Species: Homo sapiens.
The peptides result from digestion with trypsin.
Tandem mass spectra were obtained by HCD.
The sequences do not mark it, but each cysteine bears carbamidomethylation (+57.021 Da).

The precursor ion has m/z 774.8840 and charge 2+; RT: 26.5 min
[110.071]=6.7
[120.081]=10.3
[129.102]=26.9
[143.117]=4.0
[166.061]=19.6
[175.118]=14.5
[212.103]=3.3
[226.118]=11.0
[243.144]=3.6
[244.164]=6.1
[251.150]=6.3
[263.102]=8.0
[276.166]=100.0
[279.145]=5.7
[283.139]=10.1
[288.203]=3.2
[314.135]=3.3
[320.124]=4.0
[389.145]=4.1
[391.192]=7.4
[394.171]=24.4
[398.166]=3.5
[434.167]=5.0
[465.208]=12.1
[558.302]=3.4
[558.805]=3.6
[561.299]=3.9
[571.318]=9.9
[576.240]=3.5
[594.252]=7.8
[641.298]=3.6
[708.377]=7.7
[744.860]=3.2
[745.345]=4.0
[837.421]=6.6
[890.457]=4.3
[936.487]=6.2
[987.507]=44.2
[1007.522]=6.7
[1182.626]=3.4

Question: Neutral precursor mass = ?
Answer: M = (m/z − 1.00728) × 2 = 1547.753 Da.

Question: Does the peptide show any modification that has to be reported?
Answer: Yes. Modification(s): deamidation on N12.

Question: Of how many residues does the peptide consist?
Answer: Residues: 14.

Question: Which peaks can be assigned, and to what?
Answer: 175.118 y1 +R | 276.166 y2 +T | 391.192 y3 +N[Deamidated] | 561.299 y5 +GL | 890.457 y8 +DTL | 987.507 y9 +P | 558.302 y10^2 +K | 263.102 b2 +FD | 320.124 b3 +G | 434.167 b4 +N | 641.298 b6-H2O | 243.144 NK internal | 314.135 PDT internal | 120.081 immonium F | 558.805 y10^2 isotope

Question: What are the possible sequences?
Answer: FDGNKPDTLGLN[Deamidated]TR (confidence 0.99)

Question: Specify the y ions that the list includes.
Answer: y1, y2, y3, y5, y8, y9 and y10.